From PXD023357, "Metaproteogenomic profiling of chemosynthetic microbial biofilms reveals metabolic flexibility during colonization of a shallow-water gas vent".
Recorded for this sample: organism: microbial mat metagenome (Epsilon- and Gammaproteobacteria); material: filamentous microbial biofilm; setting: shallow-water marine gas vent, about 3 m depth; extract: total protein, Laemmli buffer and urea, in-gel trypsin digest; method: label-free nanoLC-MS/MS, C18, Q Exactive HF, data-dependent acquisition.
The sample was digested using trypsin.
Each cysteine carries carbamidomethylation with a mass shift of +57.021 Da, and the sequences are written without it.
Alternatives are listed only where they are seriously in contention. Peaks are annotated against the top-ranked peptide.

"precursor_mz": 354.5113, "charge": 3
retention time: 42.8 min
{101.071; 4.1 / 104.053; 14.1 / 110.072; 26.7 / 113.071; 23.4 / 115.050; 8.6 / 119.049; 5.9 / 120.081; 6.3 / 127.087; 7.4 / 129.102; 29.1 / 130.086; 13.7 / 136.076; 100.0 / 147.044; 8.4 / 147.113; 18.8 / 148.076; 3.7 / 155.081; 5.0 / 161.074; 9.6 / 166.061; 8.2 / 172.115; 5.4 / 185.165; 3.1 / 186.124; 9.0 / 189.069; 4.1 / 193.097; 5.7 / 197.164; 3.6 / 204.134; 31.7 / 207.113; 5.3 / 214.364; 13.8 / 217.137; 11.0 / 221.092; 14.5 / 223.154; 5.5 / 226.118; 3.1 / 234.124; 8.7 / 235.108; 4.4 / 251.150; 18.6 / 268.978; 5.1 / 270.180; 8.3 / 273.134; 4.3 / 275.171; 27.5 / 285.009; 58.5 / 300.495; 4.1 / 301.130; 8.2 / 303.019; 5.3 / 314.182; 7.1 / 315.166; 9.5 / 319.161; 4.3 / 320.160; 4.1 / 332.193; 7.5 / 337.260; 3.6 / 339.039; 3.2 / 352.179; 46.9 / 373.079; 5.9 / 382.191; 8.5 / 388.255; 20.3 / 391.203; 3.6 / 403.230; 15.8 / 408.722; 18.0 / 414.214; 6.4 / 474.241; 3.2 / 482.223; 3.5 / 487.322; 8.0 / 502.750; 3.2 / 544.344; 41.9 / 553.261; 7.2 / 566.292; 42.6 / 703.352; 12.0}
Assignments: 101.071 immonium Q, 104.053 immonium M, 110.072 immonium H, 115.050 b2, 129.102 y1-H2O, 130.086 y1-NH3, 136.076 immonium Y, 147.113 y1, 161.074 int GM-CO, 186.124 y2-H2O, 189.069 int GM, 204.134 y2, 207.113 int YA-CO, 223.154 int LH-CO, 235.108 int YA, 251.150 int LH, 273.134 int HY-CO, 301.130 int HY, 314.182 y3-H2O, 315.166 y3-NH3, 332.193 y3, 352.179 y6^2, 382.191 int MLH, 403.230 y4, 408.722 y7^2, 414.214 int LHY, 474.241 y8^2, 502.750 y9^2, 566.292 y5, 703.352 y6
Proposed sequence: GGMLHYAQGK
Chance of being right: 0.99
PTMs: none | Molecular formula: C46H72N14O13S | Share of listed intensity explained: 59% | Cleavages seen: 9 of 9 | Observed mass: 1060.512 Da